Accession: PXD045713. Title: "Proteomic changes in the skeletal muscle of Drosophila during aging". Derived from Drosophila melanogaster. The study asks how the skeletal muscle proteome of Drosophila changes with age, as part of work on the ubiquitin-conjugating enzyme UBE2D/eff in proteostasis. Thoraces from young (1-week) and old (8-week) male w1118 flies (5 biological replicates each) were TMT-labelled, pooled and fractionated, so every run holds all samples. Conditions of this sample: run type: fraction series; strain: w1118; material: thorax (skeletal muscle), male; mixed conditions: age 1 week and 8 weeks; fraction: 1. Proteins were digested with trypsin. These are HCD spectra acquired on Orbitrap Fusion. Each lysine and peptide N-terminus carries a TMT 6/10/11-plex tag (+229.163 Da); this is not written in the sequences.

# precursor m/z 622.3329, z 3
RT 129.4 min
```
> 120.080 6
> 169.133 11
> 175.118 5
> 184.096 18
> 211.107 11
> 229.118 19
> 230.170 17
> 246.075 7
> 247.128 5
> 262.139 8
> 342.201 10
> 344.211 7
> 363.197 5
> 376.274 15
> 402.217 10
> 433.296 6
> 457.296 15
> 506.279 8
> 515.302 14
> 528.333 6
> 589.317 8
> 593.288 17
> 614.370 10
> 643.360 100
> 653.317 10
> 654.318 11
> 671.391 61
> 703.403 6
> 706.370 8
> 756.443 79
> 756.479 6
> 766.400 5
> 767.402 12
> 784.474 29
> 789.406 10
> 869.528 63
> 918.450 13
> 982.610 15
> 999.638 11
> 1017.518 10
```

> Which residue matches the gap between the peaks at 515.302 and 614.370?
The spacing of 99.068 matches valine (V), whose residue mass is 99.068.

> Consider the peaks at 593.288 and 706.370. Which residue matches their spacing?
The gap is 113.082, which matches leucine or isoleucine (L/I), residue mass 113.084.

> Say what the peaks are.
175.118 is y1, 363.197 is y3, 593.288 is y5, 706.370 is y6, 402.217 is b2, 515.302 is b3, 614.370 is b4, 671.391 is b5, 784.474 is b6, 789.406 is y7-64, 918.450 is y8-64, 1017.518 is y9-64, 756.479 is a6, 342.201 is IVE internal, 230.170 is intact tag

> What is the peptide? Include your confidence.
* GDLVGIVEM(+15.99)ITETSR, probability 0.99

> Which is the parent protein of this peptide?
Neuropathy target esterase sws (sws, Q9U969), residues 670 to 684.